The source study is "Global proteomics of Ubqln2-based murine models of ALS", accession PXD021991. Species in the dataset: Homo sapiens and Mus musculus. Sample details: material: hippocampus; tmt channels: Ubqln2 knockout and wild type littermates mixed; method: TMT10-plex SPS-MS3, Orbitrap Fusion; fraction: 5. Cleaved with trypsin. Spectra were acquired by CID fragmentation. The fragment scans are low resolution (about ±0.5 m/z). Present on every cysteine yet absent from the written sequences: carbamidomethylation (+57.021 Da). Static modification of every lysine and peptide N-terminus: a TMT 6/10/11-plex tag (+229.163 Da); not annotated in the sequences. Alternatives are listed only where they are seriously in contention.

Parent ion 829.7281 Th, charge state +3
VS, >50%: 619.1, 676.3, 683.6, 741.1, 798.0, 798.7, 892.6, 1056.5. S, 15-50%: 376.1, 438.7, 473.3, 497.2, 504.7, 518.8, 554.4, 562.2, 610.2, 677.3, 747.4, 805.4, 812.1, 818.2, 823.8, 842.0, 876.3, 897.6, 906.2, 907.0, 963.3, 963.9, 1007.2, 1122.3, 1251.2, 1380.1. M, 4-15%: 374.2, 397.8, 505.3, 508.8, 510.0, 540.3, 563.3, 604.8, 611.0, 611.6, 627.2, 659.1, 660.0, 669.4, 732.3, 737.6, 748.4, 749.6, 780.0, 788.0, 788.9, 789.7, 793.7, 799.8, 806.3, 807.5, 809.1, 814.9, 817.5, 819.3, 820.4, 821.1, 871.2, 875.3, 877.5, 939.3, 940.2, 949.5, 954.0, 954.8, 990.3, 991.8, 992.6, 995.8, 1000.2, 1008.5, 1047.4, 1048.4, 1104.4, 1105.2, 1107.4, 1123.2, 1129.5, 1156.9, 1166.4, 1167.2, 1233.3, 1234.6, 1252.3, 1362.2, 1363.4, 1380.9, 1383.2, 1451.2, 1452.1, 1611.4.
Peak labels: 376.1 is y1, 505.3 is y2, 562.2 is y3, 676.3 is y4, 805.4 is y5, 1007.2 is y7, 1122.3 is y8, 1251.2 is y9, 1611.4 is y12, 939.3 is y14^2+, 995.8 is y15^2+, 497.2 is b3, 610.2 is b4, 747.4 is b5, 374.2 is b5^2+, 876.3 is b6, 438.7 is b6^2+, 518.8 is b7^2+, 1107.4 is b8, 554.4 is b8^2+, 619.1 is b9^2+, 683.6 is b10^2+, 741.1 is b11^2+, 798.7 is b12^2+, 842.0 is b13^2+, 906.2 is b14^2+, 963.3 is b15^2+, 991.8 is b16^2+, 1056.5 is b17^2+, 659.1 is y4-17, 875.3 is y6-17, 990.3 is y7-17, 1104.4 is y8-18, 1008.5 is a7, 954.8 is b15-17^2+ or b15-18^2+, 823.8 is parent-18^3+, 563.3 is y3 isotope, 660.0 is y4-17 isotope, 677.3 is y4 isotope, 748.4 is b5 isotope, 1123.2 is y8 isotope, 1252.3 is y9 isotope
Peptide: PAVIHECAEEDDSENGEK, probability 99%
Measured neutral mass: 2486.162 Da
Order taken from the database: P1-V3